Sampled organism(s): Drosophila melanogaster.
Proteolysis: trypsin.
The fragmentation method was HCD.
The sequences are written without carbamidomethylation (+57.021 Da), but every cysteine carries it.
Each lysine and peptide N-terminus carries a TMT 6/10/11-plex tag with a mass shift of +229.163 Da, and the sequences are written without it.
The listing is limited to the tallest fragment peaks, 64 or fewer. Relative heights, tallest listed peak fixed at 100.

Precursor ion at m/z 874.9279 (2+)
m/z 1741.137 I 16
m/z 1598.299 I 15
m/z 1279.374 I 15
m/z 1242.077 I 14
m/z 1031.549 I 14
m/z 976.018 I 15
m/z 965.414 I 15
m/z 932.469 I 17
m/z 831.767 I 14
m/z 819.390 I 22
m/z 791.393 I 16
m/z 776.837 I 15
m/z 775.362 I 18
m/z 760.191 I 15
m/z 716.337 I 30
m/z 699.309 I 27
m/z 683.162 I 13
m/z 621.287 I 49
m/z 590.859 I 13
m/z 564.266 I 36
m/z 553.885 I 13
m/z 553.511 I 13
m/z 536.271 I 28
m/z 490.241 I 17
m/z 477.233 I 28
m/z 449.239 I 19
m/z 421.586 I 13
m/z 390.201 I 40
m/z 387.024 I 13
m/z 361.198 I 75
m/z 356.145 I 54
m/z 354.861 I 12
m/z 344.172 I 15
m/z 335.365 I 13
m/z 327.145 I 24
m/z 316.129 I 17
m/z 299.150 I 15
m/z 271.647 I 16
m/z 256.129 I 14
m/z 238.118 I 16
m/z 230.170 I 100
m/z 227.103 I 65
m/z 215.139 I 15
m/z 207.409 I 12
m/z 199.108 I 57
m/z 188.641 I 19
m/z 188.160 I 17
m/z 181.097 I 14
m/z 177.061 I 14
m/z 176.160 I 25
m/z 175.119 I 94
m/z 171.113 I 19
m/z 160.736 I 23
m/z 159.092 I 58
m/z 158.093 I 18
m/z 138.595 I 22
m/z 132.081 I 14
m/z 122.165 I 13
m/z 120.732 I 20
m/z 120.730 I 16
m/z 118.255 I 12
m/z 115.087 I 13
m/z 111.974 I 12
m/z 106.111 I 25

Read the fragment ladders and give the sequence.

The neutral mass calculated from the precursor m/z 874.9279 and charge 2+ is 1747.841 Da.

y ions in order from the C-terminus, measured from water plus a proton (19.018):
y1 175.119: +156.101 = R
y2 361.198: +186.079 = W
y3 490.241: +129.043 = E
y5 716.337: +226.096 = maybe E + P; order not shown
The gap from the last y ion to the whole peptide (MH+) is 1032.51, which corresponds to a gap, not read here

Take a proton (1.007) as the start and read the b series from the N-terminus:
b1 390.201: +389.194 = C(+57.02) with the terminal +229.16
b2 477.233: +87.032 = S
b3 564.266: +87.033 = S
b4 621.287: +57.021 = G
b6 819.390: +198.103 = maybe P + T; order not shown
b7 932.469: +113.079 = L/I

Between the cleavages of b 932.469 and y 716.337, by the precursor mass: 101.05 = T

Reading, N- to C-terminus: CSSG<gap 198.103>LT<gap 226.096>EWR (unresolved stretches are given as masses). L stands for leucine or isoleucine, which have the same mass.

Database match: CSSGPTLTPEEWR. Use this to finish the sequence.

- PT: calculated 198.100, observed 198.103
- PE: calculated 226.095, observed 226.096
Peptide mass: 1747.840 Da (calculated).

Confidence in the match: 0.99
Annotated peaks: cleaved tag 230.170 | y1 175.119 | y2 361.198 | Imm-W 159.092 | internal PEE 356.145 | b4 621.287 | b1 390.201 | b3 564.266 | y5 716.337 | a3 536.271 | b2 477.233 | y5-NH3 699.309 | b6 819.390 | a2 449.239 | y1-NH3 158.093 | b7 932.469 | y3 490.241 | internal GPT-H2O 238.118 | a6 791.393 | y2-NH3 344.172 | internal GPT 256.129